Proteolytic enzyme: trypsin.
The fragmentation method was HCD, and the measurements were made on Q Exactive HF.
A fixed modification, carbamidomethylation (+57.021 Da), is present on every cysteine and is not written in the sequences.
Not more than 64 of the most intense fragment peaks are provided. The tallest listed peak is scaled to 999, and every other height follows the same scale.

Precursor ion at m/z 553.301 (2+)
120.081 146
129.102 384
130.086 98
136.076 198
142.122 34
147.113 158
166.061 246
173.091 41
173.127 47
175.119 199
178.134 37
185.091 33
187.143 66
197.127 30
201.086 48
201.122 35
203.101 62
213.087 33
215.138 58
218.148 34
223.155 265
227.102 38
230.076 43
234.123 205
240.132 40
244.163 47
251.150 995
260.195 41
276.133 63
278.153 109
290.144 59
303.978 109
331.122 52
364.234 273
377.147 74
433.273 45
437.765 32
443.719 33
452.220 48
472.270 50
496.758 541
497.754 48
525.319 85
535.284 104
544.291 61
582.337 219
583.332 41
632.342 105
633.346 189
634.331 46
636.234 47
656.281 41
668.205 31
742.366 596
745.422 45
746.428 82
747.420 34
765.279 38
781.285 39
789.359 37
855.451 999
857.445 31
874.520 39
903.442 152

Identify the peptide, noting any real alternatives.
LHLCGPGPVR [99%]

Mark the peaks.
{"y1": 175.119, "y5": 525.319, "y6": 582.337, "y7": 742.366, "y8": 855.451, "y9++": 496.758, "b2": 251.150, "b3": 364.234, "a2": 223.155, "parent-H2O++": 544.291, "int. PV": 197.127}